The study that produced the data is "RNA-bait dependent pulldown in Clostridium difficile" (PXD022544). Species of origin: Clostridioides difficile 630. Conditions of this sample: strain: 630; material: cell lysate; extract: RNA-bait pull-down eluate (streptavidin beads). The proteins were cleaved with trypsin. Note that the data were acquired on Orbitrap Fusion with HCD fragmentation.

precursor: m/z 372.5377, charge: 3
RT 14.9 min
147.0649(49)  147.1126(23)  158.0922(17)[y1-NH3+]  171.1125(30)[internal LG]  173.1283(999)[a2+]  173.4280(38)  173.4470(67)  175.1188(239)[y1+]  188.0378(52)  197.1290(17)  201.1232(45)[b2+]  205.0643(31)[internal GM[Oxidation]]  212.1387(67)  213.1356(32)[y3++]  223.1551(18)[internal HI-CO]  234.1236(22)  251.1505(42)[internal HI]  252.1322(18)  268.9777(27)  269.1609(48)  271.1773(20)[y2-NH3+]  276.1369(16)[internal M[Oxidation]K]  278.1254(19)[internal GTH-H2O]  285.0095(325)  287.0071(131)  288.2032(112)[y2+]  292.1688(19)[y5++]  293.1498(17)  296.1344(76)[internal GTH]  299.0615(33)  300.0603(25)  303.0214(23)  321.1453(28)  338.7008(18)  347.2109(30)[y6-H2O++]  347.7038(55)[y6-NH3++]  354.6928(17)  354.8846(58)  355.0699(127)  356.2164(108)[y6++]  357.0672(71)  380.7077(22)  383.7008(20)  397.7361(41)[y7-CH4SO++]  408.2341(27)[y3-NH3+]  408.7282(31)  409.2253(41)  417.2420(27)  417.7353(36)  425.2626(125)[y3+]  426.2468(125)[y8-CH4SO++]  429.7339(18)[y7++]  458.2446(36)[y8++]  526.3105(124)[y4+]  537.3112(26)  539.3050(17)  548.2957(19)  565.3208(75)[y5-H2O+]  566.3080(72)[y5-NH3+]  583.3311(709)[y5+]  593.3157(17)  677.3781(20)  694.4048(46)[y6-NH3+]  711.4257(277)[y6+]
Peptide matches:
* SLGM[Oxidation]KGTHIR, probability 0.99
Calculated mass: 1114.5917 Da | Share of listed intensity explained: 69% | Protein's organism: Clostridioides difficile